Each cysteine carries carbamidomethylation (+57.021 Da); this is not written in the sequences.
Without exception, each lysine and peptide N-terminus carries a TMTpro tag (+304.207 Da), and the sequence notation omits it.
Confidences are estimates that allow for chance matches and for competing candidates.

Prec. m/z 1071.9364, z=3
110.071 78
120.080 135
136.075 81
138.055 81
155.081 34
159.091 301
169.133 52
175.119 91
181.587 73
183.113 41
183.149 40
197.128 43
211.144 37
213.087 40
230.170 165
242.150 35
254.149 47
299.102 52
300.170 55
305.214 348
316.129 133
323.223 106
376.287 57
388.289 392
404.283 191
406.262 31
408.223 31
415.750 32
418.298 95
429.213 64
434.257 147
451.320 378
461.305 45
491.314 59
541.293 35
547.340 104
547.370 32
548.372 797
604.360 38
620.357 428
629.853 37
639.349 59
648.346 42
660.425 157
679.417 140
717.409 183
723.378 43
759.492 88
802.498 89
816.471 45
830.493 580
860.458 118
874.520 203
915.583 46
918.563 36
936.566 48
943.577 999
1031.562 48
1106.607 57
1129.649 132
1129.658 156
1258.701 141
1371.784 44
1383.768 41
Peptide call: VSEPLLWELFLQAGPVVNTHMPK - near certain
Mods: only the fixed ones
Elemental formula: C138[13C]14H239N31[15N]4O38S
Calculated monoisotopic mass: 3212.7917 Da
Cleavages seen: 15 of 22
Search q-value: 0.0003
Protein match: Splicing factor 3B subunit 4 (Sf3b4, Q8QZY9)
Position in protein: 24-46
Observed mass: 3212.787 Da
What each peak is: 110.071 H immonium, 120.080 F immonium, 155.081 GP internal, 159.091 W immonium, 169.133 PV-CO internal, 183.149 PL-CO internal, 197.128 PV internal, 211.144 PL internal, 242.150 LQ internal, 254.149 GPV internal, 300.170 LW internal, 305.214 intact tag, 316.129 WE internal, 376.287 a1+, 404.283 b1+, 429.213 LWE internal, 451.320 y1+, 491.314 b2+, 548.372 y2+, 620.357 b3+, 639.349 PLLWE internal, 648.346 PVVNTH internal, 679.417 y3+, 717.409 b4+, 802.498 a5+, 816.471 y4+, 830.493 b5+, 915.583 a6+, 943.577 b6+, 1031.562 y6+, 1129.658 b7+, 1258.701 b8+, 1371.784 b9+, 1383.768 y10+

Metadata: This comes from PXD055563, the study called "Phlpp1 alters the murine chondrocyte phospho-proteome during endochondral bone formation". Source organism: Mus musculus. Conditions of this sample: material: chondrocytes; extract: total protein (unenriched); fraction: 08. The enzyme used for digestion was trypsin. MS/MS acquired on Orbitrap Fusion Lumos.